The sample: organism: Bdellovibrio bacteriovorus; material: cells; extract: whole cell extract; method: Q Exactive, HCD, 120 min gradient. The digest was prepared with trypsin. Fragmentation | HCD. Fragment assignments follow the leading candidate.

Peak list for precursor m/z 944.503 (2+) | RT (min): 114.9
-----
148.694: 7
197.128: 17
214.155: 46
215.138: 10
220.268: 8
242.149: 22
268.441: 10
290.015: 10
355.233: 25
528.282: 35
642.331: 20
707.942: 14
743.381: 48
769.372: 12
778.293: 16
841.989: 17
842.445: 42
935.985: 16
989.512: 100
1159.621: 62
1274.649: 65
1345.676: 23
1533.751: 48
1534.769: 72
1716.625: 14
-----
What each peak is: {"528.282": "y4", "642.331": "y5 +N", "743.381": "y6 +T", "842.445": "y7 +V", "989.512": "y8 +F", "1159.621": "y10 +GI", "1274.649": "y11 +D", "1345.676": "y12 +A", "1533.751": "y14 +ST", "242.149": "b2 +QL", "355.233": "b3 +L", "769.372": "b8-NH3", "214.155": "a2", "935.985": "parent-NH3++"}
Match: QLLSTADGIFVTNPQQR, 0.99
Modifications: none; Formula: C82H134N24O27; Share of listed intensity explained: 74%; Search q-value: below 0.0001; Protein: Glycosyltransferase (B9G79_14890, A0A1Z3NBD5); Residues: 170-186; Residues whose order the peaks leave open: Q1-L2, S4-T5, G8-I9, P14-R17